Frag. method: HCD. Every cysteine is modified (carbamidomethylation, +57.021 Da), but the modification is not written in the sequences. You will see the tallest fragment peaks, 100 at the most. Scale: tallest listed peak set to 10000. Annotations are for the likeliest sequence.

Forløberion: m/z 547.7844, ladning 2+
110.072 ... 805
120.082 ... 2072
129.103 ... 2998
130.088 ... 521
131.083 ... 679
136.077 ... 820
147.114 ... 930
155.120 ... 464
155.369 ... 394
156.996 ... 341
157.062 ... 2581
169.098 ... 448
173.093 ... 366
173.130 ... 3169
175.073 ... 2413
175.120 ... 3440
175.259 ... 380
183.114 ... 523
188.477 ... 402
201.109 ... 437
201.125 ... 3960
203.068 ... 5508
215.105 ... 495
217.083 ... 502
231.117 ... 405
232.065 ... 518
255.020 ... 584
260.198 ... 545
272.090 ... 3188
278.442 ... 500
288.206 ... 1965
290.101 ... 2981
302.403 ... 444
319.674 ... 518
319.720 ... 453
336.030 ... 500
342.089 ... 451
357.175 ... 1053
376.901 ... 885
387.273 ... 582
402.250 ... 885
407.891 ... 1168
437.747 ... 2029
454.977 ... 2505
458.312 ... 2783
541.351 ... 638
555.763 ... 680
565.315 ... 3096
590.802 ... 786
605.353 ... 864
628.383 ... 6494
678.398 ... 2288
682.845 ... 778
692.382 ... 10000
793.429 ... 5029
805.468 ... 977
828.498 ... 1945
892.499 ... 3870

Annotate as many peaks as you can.
175.120 (y1), 288.206 (y2), 387.273 (y3), 458.312 (y4), 605.353 (y5), 692.382 (y6), 805.468 (y7), 892.499 (y8), 203.068 (b2), 290.101 (b3), 541.351 (y5-CH4SO), 628.383 (y6-CH4SO), 828.498 (y8-CH4SO), 437.747 (y8-H2O++), 272.090 (b3-H2O), 175.073 (a2), 173.130 (internal SL-CO), 183.114 (internal SL-H2O), 201.125 (internal SL)

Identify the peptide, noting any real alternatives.
SDSLSM[+15.9949]AVLR
Chance of being right: 0.99

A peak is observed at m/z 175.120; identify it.
The m/z 175.120 peak is y1, meaning the last residue (R), charge 1+.

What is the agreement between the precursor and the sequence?
Calc. m/z 547.7792, error +9.6 ppm.